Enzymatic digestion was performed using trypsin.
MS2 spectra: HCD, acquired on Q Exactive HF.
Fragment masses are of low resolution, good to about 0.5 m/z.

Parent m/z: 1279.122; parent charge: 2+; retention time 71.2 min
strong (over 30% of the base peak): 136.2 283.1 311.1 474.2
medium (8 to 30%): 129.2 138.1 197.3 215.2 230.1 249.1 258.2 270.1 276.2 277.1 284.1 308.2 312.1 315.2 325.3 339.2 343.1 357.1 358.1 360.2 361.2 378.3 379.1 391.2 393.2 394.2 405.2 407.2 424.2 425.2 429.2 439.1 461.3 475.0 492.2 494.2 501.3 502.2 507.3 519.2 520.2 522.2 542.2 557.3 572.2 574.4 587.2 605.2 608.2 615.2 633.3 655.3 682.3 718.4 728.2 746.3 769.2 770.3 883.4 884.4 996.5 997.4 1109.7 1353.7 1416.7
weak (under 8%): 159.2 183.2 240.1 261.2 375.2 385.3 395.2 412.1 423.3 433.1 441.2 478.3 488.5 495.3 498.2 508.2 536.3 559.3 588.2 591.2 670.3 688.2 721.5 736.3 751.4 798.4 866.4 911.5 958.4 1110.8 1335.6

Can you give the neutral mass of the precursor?
Computed: 2556.229 Da. Method: (m/z − 1.00728) × 2.

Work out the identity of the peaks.
129.2 y1-18, 276.2 y2, 283.1 a2, 311.1 b2, 391.2 y3, 474.2 b3, 475.0 b3+i, 502.2 y4-17, 519.2 y4, 559.3 a4, 587.2 b4, 670.3 b5-18, 682.3 y5, 688.2 b5, 751.4 y6-18, 769.2 y6, 798.4 b6-18, 866.4 y7-17, 883.4 y7, 884.4 y7+i, 911.5 b7-18, 996.5 y8, 1109.7 y9, 1110.8 y9+i, 1416.7 y12

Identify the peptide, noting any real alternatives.
1) YFYLTQLPDGSYILNSYKDEK (99%)

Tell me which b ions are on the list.
b2, b3, b4 and b5.

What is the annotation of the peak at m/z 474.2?
m/z 474.2 is b3: the first 3 residues (YFY), charge 1+.

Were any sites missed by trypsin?
The chain stayed uncut after K18, which makes 1.